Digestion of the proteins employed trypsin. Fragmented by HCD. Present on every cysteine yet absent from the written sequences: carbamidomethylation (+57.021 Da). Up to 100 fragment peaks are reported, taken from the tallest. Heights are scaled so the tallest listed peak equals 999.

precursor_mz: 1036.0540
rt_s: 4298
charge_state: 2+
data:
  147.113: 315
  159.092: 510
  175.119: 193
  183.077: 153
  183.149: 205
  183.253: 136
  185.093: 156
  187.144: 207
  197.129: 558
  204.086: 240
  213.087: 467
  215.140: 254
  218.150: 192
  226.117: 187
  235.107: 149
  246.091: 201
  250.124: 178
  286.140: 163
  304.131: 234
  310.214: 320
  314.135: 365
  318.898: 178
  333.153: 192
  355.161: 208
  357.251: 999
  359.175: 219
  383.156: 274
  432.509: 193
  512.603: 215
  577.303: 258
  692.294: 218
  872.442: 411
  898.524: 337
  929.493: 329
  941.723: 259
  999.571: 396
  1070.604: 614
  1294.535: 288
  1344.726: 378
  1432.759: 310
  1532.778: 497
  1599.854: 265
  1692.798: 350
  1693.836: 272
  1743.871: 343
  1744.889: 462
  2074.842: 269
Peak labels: 147.113: y1; 187.144: a2; 197.129: b2-H2O; 215.140: b2; 310.214: b3-H2O; 314.135: int. PDT; 357.251: y3; 872.442: y16 2+; 898.524: y8; 999.571: y9; 1070.604: y10; 1743.871: y16; 1744.889: y16 isotope
Putative peptide: LTLPDTSCLATGLEIEPLK - highly likely, 90%
Formula: C91H155N21O31S; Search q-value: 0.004; Observed mass: 2070.093 Da; Order not shown by the fragments: L1-T2, P4-L9, G12-E16, P17-L18